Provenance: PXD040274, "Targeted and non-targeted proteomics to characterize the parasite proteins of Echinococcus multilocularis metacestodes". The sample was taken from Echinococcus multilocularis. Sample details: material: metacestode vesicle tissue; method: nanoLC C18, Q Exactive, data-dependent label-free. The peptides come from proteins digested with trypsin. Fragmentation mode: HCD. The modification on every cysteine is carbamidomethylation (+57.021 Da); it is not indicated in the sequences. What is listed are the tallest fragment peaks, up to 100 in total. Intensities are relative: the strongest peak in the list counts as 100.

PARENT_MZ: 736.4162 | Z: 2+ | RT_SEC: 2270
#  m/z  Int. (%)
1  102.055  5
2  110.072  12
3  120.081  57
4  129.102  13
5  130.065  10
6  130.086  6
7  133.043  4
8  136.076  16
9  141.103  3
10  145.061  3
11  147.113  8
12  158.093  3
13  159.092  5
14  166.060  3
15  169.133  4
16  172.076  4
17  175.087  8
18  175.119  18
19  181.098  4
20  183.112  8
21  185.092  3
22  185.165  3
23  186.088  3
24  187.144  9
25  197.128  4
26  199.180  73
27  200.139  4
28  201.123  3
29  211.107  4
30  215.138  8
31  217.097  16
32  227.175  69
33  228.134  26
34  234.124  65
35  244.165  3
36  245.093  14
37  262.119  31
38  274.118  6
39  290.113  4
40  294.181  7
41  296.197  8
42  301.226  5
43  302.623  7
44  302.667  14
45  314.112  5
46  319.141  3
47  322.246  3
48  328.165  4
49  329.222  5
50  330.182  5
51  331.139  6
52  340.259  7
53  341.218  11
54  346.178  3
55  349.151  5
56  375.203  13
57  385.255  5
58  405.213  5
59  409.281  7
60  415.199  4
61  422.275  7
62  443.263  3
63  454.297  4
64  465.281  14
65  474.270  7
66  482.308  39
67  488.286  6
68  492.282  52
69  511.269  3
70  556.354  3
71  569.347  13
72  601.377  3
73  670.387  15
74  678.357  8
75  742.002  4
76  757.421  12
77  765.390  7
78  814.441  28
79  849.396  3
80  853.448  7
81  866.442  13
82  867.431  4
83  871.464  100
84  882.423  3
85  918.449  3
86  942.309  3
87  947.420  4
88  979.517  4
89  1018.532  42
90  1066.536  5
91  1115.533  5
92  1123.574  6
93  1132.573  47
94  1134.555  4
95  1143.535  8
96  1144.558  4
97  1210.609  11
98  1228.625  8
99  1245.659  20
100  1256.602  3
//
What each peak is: 120.081 Imm-F; 145.061 int GS; 158.093 y1-NH3; 175.119 y1; 185.092 int SP; 199.180 a2; 200.139 int LN-CO; 227.175 b2; 228.134 int LN; 234.124 int NF-CO; 262.119 int NF; 319.141 int NFG; 322.246 b3-H2O; 340.259 b3; 341.218 int LLN; 349.151 int FGGS; 375.203 int LNF; 385.255 y3; 454.297 b4; 465.281 y4-NH3; 482.308 y4; 488.286 int LLNF; 670.387 y6; 757.421 y7; 814.441 y8; 853.448 y9-H2O; 871.464 y9; 1018.532 y10; 1132.573 y11; 1228.625 y12-NH3; 1245.659 y12
Rank 1: LLLNFGGSTSPPLR (confidence 0.99)
Elemental formula: C67H110N18O19; Matched intensity: 61%; Bonds covered: 10 of 13; Protein: SPRY domain containing protein (A0A068Y2B6); Location: 733-746; Organism: Echinococcus multilocularis; Observed mass: 1470.818 Da; Residues whose order the peaks leave open: T9-S10, P12-L13